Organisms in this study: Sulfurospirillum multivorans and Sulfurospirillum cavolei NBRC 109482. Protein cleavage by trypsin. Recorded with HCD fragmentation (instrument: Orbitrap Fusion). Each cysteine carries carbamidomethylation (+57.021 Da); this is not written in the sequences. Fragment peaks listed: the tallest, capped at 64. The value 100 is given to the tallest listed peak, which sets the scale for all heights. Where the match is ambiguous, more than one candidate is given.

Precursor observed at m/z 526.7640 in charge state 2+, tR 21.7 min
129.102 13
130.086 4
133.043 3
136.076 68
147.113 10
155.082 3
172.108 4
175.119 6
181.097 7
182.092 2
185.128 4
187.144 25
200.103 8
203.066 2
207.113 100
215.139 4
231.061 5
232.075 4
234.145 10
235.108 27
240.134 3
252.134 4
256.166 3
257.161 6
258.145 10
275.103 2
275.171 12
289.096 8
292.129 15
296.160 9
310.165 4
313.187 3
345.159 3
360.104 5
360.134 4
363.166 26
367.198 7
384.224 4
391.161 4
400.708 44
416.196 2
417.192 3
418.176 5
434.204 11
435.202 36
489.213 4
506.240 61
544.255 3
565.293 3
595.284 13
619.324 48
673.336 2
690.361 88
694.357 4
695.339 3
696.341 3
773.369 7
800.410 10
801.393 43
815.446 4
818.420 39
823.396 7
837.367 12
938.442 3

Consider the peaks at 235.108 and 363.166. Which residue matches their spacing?
The match is glutamine (Q): gap 128.058, residue mass 128.059.

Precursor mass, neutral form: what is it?
It comes to 1051.513 Da, via (m/z − 1.00728) × 2.

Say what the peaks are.
y1+ +K 147.11 | y2+ +Q 275.17 | y3+ +C 435.20 | y4+ +A 506.24 | y5+ +L 619.32 | y5++ 310.17 | y6+ +A 690.36 | y7+ +Q 818.42 | b2+ +AY 235.11 | b3+ +Q 363.17 | b4+ +A 434.20 | y1-H2O+ 129.10 | y1-NH3+ 130.09 | y2-H2O+ 257.16 | y2-NH3+ 258.15 | y3-H2O+ 417.19 | y3-NH3+ 418.18 | y4-NH3+ 489.21 | y6-NH3+ 673.34 | y7-NH3+ 801.39 | b3-H2O+ 345.16 | b4-H2O+ 416.20 | a2+ 207.11 | int(QA-CO) 172.11 | int(AL) 185.13 | int(QA) 200.10 | int(AC) 232.08 | int(ALA) 256.17 | int(CQ) 289.10 | int(YQ) 292.13 | int(QAL) 313.19 | int(ACQ) 360.13 | int(QALA) 384.22 | imm(C(cam)) 133.04 | imm(Y) 136.08

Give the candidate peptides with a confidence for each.
1. AYQALACQK, probability 0.99
Another precursor seems to contribute: DDEVYQER, 2+, precursor 527.23. Ions: y1+ 175.12 | b2+ 231.06 | b3+ 360.10 | y4+ 595.28 | y5+ 694.36 | y6+ 823.40